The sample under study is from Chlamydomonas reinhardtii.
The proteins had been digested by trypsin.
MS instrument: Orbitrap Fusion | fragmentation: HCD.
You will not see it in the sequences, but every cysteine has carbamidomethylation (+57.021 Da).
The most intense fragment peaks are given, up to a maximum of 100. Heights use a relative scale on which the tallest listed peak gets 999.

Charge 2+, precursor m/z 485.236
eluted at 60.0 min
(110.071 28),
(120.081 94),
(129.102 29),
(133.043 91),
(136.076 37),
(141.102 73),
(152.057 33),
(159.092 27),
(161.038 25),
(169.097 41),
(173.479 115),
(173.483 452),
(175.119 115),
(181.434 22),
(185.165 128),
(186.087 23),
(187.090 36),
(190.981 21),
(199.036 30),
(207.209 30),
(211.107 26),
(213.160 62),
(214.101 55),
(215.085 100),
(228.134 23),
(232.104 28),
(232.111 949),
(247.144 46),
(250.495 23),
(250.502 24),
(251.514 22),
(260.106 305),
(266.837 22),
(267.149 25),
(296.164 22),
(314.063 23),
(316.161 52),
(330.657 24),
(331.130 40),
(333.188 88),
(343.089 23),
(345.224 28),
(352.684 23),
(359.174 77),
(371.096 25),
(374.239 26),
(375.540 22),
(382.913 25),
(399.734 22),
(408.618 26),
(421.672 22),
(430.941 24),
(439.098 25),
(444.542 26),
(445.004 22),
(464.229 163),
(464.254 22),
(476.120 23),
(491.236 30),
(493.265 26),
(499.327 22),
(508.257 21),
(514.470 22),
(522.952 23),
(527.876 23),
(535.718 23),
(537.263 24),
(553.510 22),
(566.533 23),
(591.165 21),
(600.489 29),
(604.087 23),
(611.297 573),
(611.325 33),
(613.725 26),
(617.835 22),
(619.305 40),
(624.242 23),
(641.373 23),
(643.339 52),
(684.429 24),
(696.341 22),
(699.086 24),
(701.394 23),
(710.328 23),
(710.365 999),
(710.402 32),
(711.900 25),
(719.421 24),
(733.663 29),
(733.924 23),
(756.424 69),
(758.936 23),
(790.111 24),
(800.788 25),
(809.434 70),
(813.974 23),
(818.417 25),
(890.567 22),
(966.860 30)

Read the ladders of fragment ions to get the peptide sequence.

The precursor at m/z 485.236, charge 2+, has a neutral mass of 968.457 Da.

y series from the C-terminal end, starting value H2O + H+ (19.018):
y1 175.119: +156.101 = R
y3 333.188: +158.069 = a gap (could be A + S, or G + T, in either order)
y4 464.229: +131.041 = M
y5 611.297: +147.068 = F
y6 710.365: +99.068 = V
y7 809.434: +99.069 = V
From: last y ion; to: whole peptide (MH+); difference: 160.03 = C(+57.02)

In the b series, reading runs from the N-terminus and begins at a proton (1.007):
b2 260.106: +259.099 = a gap (could be C(+57.02) + V, or M + Q, in either order)
b3 359.174: +99.068 = V

These singly charged ions give only part of the sequence: CVVFM<gap 158.069>R.

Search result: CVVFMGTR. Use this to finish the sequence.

GT weighs 158.069, for the gap of 158.069.
Whole peptide: calculated 968.457 Da, measured 968.457.

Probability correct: 0.99
Peak labels:
| m/z | ion |
|---|---|
| 120.081 | F immonium |
| 133.043 | a1 |
| 175.119 | y1 |
| 232.111 | a2 |
| 247.144 | int VF |
| 260.106 | b2 |
| 316.161 | y3-NH3 |
| 333.188 | y3 |
| 359.174 | b3 |
| 464.229 | y4 |
| 611.297 | y5 |
| 710.365 | y6 |
| 809.434 | y7 |